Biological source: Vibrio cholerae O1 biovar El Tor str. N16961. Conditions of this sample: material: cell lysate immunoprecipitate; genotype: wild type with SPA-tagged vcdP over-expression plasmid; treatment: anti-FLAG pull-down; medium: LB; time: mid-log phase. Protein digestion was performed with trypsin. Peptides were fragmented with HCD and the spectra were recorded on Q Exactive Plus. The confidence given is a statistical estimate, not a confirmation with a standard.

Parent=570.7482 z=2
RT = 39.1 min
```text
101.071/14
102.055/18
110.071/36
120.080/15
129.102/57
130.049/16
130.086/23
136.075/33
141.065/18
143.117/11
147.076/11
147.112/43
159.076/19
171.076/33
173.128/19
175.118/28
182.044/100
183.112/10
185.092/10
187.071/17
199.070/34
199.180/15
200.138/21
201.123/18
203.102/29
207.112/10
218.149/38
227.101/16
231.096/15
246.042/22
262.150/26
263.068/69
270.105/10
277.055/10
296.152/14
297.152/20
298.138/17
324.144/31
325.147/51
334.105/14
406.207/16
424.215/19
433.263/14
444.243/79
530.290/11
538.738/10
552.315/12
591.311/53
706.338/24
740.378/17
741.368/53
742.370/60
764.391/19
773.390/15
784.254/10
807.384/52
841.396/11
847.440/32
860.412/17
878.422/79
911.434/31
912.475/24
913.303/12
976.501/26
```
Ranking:
1. DM[+15.9949]ATDFPEAK [0.99]
Modified residues: oxidation on M2; Formula: C48H73N11O19S; Theoretical neutral mass: 1139.4805 Da; Mass error: +1.2 ppm; Matched intensity: 40%; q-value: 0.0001; Taxon: Vibrio cholerae; Residues the ladder does not order: D1-M2, P7-E8
Interpreted peaks: Imm-E at 102.055, Imm-F at 120.080, y1-H2O at 129.102, y1-NH3 at 130.086, y1 at 147.112, b2-CH4SO at 199.070, y2-H2O at 200.138, y2-NH3 at 201.123, y2 at 218.149, b2 at 263.068, b3-CH4SO at 270.105, PEA internal at 298.138, b3 at 334.105, y4 at 444.243, y5 at 591.311, y6 at 706.338, y7 at 807.384, y8-H2O at 860.412, y8 at 878.422